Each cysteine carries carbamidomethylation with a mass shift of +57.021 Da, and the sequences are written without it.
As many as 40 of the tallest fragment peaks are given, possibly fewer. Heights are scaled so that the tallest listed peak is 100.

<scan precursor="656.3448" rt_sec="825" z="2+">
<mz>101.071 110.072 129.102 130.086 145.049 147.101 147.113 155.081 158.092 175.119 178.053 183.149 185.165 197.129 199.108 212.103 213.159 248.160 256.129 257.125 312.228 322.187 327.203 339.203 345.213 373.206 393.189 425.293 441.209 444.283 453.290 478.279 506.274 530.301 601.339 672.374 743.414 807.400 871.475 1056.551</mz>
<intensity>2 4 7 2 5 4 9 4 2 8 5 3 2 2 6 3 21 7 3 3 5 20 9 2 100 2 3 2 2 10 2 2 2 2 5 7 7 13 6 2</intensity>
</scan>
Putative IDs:
* PGTGQQAAAAAAAAR | 99%
Chemical formula: C53H90N20O19 | Mass error: +4.5 ppm | Bonds covered: 8 of 14 | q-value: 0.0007 | Taxon: Chlamydomonas reinhardtii | Observed mass: 1310.675 Da | Residues whose order the peaks leave open: P1-G2, G4-Q5
Fragment annotation: 175.119 is y1 | 672.374 is y8 | 743.414 is y9 | 871.475 is y10 | 601.339 is y7 | 155.081 is b2 | 256.129 is b3 | 441.209 is b5 | 101.071 is immonium Q | 530.301 is y6 | 158.092 is y1-NH3 | 1056.551 is y12

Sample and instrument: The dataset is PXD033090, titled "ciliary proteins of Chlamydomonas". The sample material stems from Chlamydomonas reinhardtii. Recorded for this sample: strain: 21gr (CC-1690, mt+); genotype: wild type; material: cilia. Proteins were subjected to digestion with trypsin. MS/MS on Q Exactive HF, fragmentation by HCD.